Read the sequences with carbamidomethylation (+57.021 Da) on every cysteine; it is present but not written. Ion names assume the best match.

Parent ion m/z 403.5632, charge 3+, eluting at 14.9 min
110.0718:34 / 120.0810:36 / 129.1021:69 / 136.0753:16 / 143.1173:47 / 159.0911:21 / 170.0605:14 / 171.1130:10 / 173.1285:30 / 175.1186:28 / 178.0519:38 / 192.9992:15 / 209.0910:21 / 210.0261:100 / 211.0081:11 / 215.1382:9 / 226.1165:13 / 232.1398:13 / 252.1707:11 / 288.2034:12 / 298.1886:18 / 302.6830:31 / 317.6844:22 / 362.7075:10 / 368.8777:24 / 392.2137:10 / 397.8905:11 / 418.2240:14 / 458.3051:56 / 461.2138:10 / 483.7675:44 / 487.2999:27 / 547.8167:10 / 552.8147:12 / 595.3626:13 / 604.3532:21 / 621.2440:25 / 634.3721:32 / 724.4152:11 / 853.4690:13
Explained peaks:
imm(H) 110.07
y1 175.12
b2-17 226.12
y2 288.20
y5^2+ 298.19
y6^2+ 362.71
parent-17^3+ 397.89
y7-18^2+ 418.22
y4 458.31
y8^2+ 483.77
y9^2+ 547.82
y5 595.36
y6 724.42
y7 853.47
Interpretation: NKLEEHGLLR, probability 99%
PTMs: none
Chemical formula: C52H89N17O16
Mass error: +0.4 ppm
Backbone bonds with an ion: 8 of 9
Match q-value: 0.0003
From protein: Ribonuclease J1 (rnjA, Q45493)
Taxon: Bacillus subtilis
Residues the ladder does not order: G7-L8

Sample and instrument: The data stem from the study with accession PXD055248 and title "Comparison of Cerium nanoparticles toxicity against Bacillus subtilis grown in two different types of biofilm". Organism: Bacillus subtilis. Experimental condition: strain: NCIB3610. The enzyme used for digestion was trypsin. The mass spectrometer used for acquisition was Q Exactive.